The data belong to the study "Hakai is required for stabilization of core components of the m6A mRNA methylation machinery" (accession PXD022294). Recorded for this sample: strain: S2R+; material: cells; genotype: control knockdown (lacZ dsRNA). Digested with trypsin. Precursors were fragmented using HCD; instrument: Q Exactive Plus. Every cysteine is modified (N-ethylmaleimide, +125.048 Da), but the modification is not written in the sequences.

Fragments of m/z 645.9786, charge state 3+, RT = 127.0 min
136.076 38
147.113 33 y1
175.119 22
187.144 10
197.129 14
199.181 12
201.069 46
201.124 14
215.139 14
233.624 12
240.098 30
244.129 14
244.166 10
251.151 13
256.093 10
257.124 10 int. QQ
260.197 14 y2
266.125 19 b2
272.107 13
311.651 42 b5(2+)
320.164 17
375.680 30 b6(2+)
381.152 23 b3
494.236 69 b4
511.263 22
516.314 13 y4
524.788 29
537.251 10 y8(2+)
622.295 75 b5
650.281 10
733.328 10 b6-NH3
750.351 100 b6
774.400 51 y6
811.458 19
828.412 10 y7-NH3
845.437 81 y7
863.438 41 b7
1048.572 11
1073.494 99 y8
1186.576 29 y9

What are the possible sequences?
1. HQDLQQLCAEEQQLK | high, 99%

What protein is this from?
Rho-associated protein kinase (Rok, Q9U779), residues 1071 to 1085.

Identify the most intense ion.
The annotation at m/z 750.351 is b6, which stands for the first 6 residues (HQDLQQ), charge 1+.

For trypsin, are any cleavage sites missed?
The peptide contains none.

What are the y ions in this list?
y1, y2, y4, y6, y7, y8 and y9.